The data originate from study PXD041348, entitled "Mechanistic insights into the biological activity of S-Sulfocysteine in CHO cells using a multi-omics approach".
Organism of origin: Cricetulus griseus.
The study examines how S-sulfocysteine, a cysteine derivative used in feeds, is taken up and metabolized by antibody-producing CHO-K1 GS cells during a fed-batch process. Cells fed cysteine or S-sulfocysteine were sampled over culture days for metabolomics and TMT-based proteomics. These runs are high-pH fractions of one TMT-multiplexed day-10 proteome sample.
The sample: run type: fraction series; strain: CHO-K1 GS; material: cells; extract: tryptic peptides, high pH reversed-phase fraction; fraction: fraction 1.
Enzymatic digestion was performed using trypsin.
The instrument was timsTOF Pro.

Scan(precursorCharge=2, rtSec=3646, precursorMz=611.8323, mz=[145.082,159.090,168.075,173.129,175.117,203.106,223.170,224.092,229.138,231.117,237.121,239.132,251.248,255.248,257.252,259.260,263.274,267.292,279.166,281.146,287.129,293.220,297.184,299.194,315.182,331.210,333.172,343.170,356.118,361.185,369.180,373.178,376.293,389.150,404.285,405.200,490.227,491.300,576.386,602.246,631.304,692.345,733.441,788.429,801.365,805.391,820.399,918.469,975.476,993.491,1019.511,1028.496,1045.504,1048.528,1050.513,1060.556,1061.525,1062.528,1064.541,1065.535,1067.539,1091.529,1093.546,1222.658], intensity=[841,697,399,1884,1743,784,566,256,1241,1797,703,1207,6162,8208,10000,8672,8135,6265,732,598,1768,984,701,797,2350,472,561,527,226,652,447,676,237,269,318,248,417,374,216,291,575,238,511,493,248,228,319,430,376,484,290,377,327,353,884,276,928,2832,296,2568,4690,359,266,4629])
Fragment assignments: 175.117 y1, 343.170 y3-H2O, 361.185 y3, 376.293 a1, 404.285 b1, 490.227 y4, 602.246 y5-NH3, 733.441 b4, 801.365 y7-H2O, 1048.528 b7, 1222.658 parent
Putative peptide: (+304.21)-VSIEEGER
Match probability: 0.40
Observed mass: 1221.650 Da